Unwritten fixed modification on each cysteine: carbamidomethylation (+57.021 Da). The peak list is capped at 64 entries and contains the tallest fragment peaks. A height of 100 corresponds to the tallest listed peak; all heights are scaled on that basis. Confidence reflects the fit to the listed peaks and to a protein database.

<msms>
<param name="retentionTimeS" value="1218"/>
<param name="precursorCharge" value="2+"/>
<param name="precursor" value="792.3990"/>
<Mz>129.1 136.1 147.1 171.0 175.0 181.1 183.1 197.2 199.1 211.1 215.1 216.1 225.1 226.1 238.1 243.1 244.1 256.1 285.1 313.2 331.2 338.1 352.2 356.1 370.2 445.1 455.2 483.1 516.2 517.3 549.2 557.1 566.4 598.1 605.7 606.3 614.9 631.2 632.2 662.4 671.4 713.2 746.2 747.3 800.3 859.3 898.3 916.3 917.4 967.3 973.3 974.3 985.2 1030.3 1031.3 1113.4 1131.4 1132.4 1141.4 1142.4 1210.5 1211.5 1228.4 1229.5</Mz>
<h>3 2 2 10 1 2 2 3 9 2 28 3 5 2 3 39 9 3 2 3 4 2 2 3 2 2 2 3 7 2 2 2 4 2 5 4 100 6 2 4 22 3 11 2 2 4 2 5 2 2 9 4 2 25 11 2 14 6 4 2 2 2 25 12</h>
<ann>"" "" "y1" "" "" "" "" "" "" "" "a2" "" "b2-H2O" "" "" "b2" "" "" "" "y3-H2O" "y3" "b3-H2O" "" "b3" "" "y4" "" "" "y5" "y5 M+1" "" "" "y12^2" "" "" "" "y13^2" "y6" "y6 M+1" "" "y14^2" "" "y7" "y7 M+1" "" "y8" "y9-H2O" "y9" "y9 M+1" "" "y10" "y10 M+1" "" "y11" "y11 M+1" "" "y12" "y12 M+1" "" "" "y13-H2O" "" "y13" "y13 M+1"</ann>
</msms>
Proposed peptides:
1) EILPTGGGIDDANSPK [secure]
PTMs: none; Molecular formula: C67H110N18O26; Monoisotopic mass: 1582.7839 Da; Explained intensity: 78%; Cleavages seen: 13 of 15; Precursor neutral mass: 1582.783 Da

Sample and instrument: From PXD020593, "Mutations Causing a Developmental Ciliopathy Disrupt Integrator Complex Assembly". The study covers Drosophila melanogaster and Homo sapiens. Digestion protease: trypsin. Acquired on Orbitrap Fusion. The fragment scans are low resolution (about ±0.5 m/z).